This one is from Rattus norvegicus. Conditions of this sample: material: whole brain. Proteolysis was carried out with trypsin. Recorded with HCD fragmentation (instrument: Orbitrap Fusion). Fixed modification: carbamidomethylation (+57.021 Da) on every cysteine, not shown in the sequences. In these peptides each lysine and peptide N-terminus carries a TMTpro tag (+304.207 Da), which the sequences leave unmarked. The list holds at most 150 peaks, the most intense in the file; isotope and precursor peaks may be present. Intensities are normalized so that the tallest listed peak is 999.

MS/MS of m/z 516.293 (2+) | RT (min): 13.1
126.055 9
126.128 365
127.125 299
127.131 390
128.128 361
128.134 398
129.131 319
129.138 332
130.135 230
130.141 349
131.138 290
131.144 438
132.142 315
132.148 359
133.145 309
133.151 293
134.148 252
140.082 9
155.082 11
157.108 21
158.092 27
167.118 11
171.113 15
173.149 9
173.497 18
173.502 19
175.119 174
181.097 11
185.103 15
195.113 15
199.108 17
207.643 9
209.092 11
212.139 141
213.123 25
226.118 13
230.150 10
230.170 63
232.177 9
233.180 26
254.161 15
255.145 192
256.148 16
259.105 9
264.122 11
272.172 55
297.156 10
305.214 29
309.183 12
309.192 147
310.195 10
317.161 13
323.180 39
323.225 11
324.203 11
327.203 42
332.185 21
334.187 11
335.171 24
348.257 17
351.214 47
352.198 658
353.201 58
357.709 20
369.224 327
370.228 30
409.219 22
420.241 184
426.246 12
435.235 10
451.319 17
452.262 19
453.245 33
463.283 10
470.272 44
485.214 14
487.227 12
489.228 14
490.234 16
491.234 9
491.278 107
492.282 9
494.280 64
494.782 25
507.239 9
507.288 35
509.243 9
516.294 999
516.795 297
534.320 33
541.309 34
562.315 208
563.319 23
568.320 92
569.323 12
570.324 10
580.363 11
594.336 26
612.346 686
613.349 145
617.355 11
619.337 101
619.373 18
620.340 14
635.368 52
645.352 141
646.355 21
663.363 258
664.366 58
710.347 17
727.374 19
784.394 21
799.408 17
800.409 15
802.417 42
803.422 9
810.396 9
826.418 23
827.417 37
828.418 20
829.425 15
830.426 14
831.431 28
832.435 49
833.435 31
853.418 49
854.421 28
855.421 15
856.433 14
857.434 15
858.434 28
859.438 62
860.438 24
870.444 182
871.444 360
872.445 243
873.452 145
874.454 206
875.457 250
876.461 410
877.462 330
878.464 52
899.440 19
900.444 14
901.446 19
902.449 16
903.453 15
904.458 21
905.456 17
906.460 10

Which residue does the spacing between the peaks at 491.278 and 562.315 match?
The two peaks differ by 71.037; this matches alanine (A), residue mass 71.037.

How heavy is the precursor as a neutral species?
It is 1030.571 Da, since (m/z − 1.00728) × 2 gives that value.

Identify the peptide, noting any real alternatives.
DAATPPR
Match probability: 0.99

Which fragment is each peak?
reporter = 126.128, reporter = 127.125, reporter = 127.131, reporter = 128.128, reporter = 128.134, reporter = 129.131, reporter = 129.138, reporter = 130.135, reporter = 130.141, reporter = 131.138, reporter = 131.144, reporter = 132.142, reporter = 132.148, reporter = 133.145, reporter = 133.151, reporter = 134.148, y1-H2O = 157.108, y1-NH3 = 158.092, internal PP-CO = 167.118, internal TP-CO = 171.113, y1 = 175.119, internal TP-H2O = 181.097, internal PP = 195.113, internal TP = 199.108, y2-H2O = 254.161, y2-NH3 = 255.145, y2-NH3 isotope = 256.148, y2 = 272.172, tag ion = 305.214, y3-H2O = 351.214, y3-NH3 = 352.198, y3-NH3 isotope = 353.201, y3 = 369.224, y3 isotope = 370.228, b1 = 420.241, y4-H2O = 452.262, y4-NH3 = 453.245, a2 = 463.283, y4 = 470.272, b2 = 491.278, b2 isotope = 492.282, prec-H2O++ = 507.288, prec++ = 516.294, prec++ isotope = 516.795, a3 = 534.320, y5 = 541.309, b3 = 562.315, b3 isotope = 563.319, y6-H2O = 594.336, y6 = 612.346, y6 isotope = 613.349, a4 = 635.368, b4-H2O = 645.352, b4-H2O isotope = 646.355, b4 = 663.363, b4 isotope = 664.366

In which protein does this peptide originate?
ubiquitinyl hydrolase 1 (Usp35, F1M8S4), residues 733 to 739.